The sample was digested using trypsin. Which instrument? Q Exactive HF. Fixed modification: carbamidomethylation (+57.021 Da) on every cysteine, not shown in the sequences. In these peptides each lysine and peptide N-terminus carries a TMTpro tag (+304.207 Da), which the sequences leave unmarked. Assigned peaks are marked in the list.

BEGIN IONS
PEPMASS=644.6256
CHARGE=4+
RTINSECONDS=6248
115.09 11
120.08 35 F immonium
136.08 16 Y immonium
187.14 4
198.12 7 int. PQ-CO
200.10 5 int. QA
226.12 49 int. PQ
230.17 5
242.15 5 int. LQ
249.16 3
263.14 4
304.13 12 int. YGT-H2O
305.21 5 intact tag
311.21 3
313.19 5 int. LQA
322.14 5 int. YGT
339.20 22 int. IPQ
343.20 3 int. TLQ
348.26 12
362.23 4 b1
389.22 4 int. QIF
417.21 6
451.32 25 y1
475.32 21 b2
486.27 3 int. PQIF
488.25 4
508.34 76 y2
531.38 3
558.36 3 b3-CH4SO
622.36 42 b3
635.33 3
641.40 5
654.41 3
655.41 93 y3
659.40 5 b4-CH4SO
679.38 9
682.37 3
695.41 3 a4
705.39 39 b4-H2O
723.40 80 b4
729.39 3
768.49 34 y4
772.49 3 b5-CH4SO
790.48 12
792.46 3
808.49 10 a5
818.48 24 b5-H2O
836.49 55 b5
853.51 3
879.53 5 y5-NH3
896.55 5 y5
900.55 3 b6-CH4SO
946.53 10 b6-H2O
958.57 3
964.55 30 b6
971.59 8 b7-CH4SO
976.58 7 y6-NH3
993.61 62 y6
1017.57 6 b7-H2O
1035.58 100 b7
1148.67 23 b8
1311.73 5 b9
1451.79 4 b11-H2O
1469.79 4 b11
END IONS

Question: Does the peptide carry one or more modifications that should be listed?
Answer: Yes. To be listed: oxidation on M3.

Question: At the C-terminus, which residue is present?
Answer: Lysine, written K.

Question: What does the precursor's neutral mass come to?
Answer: Taking the proton mass 1.00728 off the m/z and then multiplying by 4 gives 2574.473 Da.

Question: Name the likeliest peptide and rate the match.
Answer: GLM(ox)TLQALYGTIPQIFGK
P(correct): 99%
Other candidates: none close

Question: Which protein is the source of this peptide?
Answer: Vacuolar protein sorting-associated protein 33A (Vps33a, Q63615), residues 178 to 195.

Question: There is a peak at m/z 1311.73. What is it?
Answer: The ion observed at m/z 1311.73 is b9. It represents the first 9 residues (GLMTLQALY), charge 1+.

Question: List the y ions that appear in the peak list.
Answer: y1, y2, y3, y4, y5 and y6.

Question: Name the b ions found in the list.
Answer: b1, b2, b3, b4, b5, b6, b7, b8, b9 and b11.